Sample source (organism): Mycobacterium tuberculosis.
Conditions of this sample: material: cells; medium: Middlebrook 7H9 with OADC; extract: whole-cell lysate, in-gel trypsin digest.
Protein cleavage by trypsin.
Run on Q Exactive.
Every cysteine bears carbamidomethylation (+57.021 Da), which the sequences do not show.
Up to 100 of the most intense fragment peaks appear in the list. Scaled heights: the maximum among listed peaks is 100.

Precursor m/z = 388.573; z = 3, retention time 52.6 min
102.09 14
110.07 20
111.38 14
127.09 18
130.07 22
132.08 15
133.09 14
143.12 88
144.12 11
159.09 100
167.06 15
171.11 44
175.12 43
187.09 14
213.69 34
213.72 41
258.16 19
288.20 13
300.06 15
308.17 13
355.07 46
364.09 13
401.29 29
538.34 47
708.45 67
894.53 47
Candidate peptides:
#1 VAVWGIHLLR | 99%
Modified residues: none
Formula: C56H90N16O11
Theoretical neutral mass: 1162.6975 Da
Backbone bonds with an ion: 7 of 9
Neutral mass: 1162.697 Da
Order not fixed by the main ion series: V1-A2, G5-I6
Matched peaks:
ion	m/z
imm(W)	159.09
a2+	143.12
y6+	708.45
y4+	538.34
y7+	894.53
b2+	171.11
y1+	175.12
y3+	401.29
imm(H)	110.07
internal GIH	308.17
y2+	288.20
a2+ iso1	144.12